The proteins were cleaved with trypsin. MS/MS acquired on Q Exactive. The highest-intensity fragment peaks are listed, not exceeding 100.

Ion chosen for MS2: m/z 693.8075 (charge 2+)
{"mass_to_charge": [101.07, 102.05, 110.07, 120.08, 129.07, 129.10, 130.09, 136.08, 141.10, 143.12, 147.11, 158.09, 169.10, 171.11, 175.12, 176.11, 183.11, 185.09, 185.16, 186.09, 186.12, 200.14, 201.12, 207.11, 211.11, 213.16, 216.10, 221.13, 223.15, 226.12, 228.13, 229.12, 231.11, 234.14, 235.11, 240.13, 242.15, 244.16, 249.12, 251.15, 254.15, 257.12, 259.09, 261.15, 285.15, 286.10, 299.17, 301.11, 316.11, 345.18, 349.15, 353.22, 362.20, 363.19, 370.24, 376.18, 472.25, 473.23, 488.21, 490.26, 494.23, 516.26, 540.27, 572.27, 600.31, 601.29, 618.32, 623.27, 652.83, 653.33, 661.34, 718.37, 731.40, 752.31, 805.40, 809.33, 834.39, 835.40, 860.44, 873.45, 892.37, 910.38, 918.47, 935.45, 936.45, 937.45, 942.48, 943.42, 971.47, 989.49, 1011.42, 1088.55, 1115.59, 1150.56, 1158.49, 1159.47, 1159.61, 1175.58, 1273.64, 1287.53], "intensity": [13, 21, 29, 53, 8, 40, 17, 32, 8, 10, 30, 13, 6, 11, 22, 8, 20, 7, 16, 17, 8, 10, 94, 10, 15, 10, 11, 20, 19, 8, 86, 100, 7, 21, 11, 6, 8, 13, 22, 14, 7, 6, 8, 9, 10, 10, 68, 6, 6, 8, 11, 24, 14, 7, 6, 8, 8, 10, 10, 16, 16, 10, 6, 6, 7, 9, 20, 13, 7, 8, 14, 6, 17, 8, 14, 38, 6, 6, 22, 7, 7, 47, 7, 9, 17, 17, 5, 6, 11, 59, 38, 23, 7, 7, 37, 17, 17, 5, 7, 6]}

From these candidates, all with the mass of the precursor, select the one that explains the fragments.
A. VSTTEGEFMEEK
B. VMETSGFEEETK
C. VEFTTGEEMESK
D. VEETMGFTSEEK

Answer: C
For the b and y ions, the match counts are 2 for A, 3 for B, 13 for C and 4 for D.

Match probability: 99%
Explained peaks: imm. E at 102.05, imm. F at 120.08, y1-H2O at 129.10, y1-NH3 at 130.09, y1 at 147.11, a2 at 201.12, b2-H2O at 211.11, b2 at 229.12, y2 at 234.14, internal GEE at 316.11, y3-H2O at 345.18, y3 at 363.19, b3 at 376.18, y4 at 494.23, y5 at 623.27, y6 at 752.31, y7 at 809.33, y8-H2O at 892.37, y8 at 910.38, y9 at 1011.42, y10 at 1158.49, y11 at 1287.53
Another precursor seems to contribute: INAVEEIQQTNK, charge 2, m/z 693.87; its peaks: b2 at 228.13, y2 at 261.15, b3 at 299.17, y3 at 362.20, y4 at 490.26, y5 at 618.32, y6 at 731.40, y7 at 860.44, y8 at 989.49, y9 at 1088.55, y11 at 1273.64